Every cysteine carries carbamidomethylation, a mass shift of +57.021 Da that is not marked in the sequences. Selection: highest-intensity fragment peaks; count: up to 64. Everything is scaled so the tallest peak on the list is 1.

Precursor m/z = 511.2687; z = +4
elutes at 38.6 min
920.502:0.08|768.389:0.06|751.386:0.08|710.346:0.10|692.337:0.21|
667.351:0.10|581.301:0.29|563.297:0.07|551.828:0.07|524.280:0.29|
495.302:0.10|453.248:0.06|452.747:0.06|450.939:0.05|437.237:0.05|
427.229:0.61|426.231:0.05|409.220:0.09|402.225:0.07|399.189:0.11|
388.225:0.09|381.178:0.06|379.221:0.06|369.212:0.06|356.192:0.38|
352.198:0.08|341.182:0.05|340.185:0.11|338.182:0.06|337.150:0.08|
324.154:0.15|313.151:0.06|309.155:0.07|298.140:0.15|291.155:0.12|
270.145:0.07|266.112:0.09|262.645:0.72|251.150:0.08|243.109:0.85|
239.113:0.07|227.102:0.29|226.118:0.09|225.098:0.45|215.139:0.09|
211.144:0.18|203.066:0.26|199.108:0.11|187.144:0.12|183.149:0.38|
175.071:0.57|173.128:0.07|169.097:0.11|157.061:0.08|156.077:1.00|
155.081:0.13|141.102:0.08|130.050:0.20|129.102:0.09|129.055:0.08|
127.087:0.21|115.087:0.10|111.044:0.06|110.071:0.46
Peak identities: Imm-H (110.071), int(GP-CO) (127.087), int(PA-CO) (141.102), int(GP) (155.081), y1 (156.077), int(PA) (169.097), a2 (175.071), int(PL-CO) (183.149), int(LT-CO) (187.144), int(PE-CO) (199.108), b2 (203.066), int(PL) (211.144), int(LT) (215.139), y2-H2O (225.098), int(GPA) (226.118), int(PE) (227.102), int(HT) (239.113), y2 (243.109), int(LH) (251.150), y5++ (262.645), y6++ (291.155), b3-H2O (298.140), int(PEP) (324.154), y3-H2O (338.182), int(EPL) (340.185), int(TLH) (352.198), y3 (356.192), int(PALS) (369.212), b4-H2O (399.189), y4-H2O (409.220), y4 (427.229), int(PEPL) (437.237), int(TLHT) (453.248), y5 (524.280), y6-H2O (563.297), y6 (581.301), y7-H2O (692.337), y7 (710.346), b14-NH3++ (751.386), b7 (768.389)
First choice: DSLTLHTKPEPLEGPALSH (confidence 0.99)
PTMs: none | Formula: C90H144N24O30 | Theoretical neutral mass: 2041.0480 Da | Error: -1.1 ppm | Share of listed intensity explained: 83% | Organism: Homo sapiens | Neutral mass: 2041.046 Da | Order taken from the database: D1-S2, L3-T7, K8-L12

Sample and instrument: The biological source of the sample is Homo sapiens. Ions fragmented via HCD.